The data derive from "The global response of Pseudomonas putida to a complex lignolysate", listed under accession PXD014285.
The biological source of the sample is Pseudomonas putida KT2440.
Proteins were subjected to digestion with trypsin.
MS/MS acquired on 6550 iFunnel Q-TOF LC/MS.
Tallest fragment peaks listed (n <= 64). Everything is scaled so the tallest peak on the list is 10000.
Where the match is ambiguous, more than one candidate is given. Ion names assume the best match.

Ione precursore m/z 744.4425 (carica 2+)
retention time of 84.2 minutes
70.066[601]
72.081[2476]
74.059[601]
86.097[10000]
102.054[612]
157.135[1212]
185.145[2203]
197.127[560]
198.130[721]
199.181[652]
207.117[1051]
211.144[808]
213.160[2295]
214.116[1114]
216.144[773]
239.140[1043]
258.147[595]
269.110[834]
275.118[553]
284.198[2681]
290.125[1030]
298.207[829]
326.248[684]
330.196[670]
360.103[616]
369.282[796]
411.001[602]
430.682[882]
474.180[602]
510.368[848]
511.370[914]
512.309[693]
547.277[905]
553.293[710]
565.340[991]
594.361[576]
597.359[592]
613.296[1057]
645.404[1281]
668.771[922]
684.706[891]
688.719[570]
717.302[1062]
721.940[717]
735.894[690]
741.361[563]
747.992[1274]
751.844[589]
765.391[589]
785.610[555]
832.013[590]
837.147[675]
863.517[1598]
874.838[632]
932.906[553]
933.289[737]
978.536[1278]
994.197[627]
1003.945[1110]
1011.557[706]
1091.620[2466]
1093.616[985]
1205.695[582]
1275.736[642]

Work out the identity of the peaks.
y5+ 645.40, y7+ 863.52, y8+ 978.54, y9+ 1091.62, y11+ 1275.74, b2+ 213.16, b3+ 284.20, b5+ 510.37, Imm-P 70.07, Imm-V 72.08, Imm-L/I 86.10

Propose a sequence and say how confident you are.
1) VLAILDAFPLFLR | 99%